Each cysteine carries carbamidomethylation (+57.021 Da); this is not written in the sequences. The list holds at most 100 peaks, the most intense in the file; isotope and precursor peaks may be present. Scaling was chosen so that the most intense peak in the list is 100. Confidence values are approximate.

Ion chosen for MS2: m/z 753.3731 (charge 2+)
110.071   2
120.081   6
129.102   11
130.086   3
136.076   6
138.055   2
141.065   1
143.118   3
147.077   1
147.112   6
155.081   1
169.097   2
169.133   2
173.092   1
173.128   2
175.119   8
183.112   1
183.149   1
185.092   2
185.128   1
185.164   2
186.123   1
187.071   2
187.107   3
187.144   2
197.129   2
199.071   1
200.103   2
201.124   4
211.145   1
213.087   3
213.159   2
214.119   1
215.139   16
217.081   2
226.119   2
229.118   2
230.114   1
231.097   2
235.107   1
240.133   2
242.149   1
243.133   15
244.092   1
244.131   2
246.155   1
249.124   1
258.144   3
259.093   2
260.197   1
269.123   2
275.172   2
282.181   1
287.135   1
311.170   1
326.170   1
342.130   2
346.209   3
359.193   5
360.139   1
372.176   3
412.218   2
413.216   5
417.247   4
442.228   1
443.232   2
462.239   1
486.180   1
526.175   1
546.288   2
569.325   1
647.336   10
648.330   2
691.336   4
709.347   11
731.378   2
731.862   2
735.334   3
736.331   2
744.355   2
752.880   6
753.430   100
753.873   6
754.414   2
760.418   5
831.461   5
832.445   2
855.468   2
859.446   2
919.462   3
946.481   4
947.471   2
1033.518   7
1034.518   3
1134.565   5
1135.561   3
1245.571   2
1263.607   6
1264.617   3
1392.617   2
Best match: IEETSN[Deamidated]ALTEAAQK, very strong, 98%
Formula: C62H104N16O27; Error: +4.0 ppm; Intensity explained: 30%; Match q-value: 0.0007; Measured neutral mass: 1504.732 Da; Stretches of unproven order: I1-E2
Fragment ions: 129.102 is y1-H2O | 130.086 is y1-NH3 | 147.112 is y1 | 215.139 is a2 | 243.133 is b2 | 258.144 is y2-NH3 | 275.172 is y2 | 342.130 is int(EET-H2O) | 346.209 is y3 | 360.139 is int(EET) | 372.176 is b3 | 417.247 is y4 | 546.288 is y5 | 647.336 is y6 | 760.418 is y7 | 831.461 is y8 | 946.481 is y9 | 1033.518 is y10 | 1034.518 is y10 13C | 1134.565 is y11 | 1135.561 is y11 13C | 1263.607 is y12 | 1264.617 is y12 13C

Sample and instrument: Cleavage enzyme: trypsin. Peptides were fragmented with HCD and the spectra were recorded on Q Exactive Plus.